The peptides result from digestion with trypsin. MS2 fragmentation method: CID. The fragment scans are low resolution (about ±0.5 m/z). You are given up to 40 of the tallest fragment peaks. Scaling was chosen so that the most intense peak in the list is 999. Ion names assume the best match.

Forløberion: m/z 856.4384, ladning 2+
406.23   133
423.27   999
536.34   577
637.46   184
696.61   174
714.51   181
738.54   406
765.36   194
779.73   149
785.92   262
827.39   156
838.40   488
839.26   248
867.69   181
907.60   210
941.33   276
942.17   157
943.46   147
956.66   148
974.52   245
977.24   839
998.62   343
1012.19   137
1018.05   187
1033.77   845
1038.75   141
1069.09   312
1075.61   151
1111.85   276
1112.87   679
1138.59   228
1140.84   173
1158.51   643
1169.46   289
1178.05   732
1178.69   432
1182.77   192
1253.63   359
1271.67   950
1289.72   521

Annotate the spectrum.
406.23: y4-NH3
423.27: y4
536.34: y5
637.46: y6
714.51: b7
738.54: y7
867.69: y8
974.52: b9
998.62: y9
1075.61: b10
1111.85: y10
1182.77: y11
1271.67: b12-H2O
1289.72: b12

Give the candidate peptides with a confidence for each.
AETVEALMETTLPNGK(+8) 99%

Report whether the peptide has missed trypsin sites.
No missed sites.